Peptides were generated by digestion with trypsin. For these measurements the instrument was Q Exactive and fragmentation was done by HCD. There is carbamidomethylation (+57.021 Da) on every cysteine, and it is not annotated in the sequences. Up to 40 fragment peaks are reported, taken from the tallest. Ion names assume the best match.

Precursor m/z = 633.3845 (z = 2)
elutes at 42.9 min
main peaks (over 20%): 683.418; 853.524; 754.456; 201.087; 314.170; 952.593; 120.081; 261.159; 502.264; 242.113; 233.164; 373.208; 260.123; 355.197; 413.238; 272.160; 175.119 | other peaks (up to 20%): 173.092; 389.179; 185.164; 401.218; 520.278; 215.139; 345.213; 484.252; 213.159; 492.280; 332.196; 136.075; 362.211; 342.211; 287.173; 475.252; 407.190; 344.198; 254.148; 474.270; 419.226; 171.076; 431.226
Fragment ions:
- 173.092: a2
- 175.119: y1
- 185.164: IV-CO internal
- 201.087: b2
- 213.159: IV internal
- 314.170: b3
- 342.211: y6++
- 413.238: b4
- 683.418: y6
- 754.456: y7
- 853.524: y8
- 952.593: y9
Sequence: AEIVVAPAVLQR
Posterior probability: 99%
Also possible: -
Molecular formula: C57H100N16O16
Matched intensity: 50%
Measured neutral mass: 1264.754 Da
Order not shown by the fragments: A1-E2, P7-Q11